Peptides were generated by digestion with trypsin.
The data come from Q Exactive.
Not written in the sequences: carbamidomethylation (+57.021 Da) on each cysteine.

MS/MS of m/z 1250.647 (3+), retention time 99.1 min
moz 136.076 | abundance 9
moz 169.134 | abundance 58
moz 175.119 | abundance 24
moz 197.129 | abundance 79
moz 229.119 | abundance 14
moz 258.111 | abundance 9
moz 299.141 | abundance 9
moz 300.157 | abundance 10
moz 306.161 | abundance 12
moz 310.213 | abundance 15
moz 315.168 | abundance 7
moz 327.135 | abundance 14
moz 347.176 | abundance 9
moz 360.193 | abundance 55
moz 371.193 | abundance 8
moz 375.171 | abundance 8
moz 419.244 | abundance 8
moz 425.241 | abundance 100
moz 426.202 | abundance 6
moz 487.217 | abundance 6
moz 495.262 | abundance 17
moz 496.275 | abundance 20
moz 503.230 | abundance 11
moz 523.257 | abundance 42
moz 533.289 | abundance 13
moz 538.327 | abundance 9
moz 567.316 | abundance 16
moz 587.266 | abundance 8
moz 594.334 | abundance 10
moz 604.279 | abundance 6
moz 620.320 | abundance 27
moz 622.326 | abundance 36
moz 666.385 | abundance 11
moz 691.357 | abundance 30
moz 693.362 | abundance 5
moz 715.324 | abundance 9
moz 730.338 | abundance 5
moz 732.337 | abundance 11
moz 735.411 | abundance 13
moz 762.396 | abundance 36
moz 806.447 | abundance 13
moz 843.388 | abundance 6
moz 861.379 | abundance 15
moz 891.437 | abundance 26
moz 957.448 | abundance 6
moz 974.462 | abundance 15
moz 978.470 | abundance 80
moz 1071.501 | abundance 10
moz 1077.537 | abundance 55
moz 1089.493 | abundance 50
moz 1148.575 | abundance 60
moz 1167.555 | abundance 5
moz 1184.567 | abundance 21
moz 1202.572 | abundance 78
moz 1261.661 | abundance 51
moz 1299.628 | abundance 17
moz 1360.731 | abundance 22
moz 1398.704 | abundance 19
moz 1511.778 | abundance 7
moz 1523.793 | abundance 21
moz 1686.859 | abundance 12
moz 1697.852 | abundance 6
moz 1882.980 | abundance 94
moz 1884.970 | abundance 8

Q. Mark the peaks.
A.
y1 175.119
y2 306.161
y3 419.244
y4 533.289
y5 620.320
y6 691.357
y7 762.396
y8 891.437
y9 978.470
y10 1077.537
y11 1148.575
y12 1261.661
y13 1360.731
y14 1523.793
y15 1686.859
y17 1882.980
b4 375.171
b5 503.230
b6 604.279
b7 732.337
b8 861.379
b9 974.462
b10 1089.493
b11 1202.572
b12 1299.628
b13 1398.704
b14 1511.778
b16 1697.852
y12-H2O(2+) 622.326
b11-H2O 1184.567
a4 347.176
internal PV-CO 169.134
internal PV 197.129
internal ID 229.119
internal QE 258.111
internal YY-CO 299.141
internal LDA 300.157
internal LPV 310.213
internal SNL 315.168
internal YY 327.135
internal PVY 360.193
internal QEI 371.193
internal DLPV 425.241
internal VYY 426.202
internal QTQE 487.217
internal PVLDA 496.275
internal PVYY 523.257
internal PVLDAA 567.316
internal PVYYVI 735.411
immonium Y 136.076

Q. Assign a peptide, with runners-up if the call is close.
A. MSGVQTQEIDLPVLDAAVPVYYVIAVSEAASNLMR (almost certain, 99%)

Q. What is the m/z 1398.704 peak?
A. The signal at m/z 1398.704 is annotated b13: the first 13 residues (MSGVQTQEIDLPV), charge 1+.

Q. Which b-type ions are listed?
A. b4, b5, b6, b7, b8, b9, b10, b11, b12, b13, b14 and b16.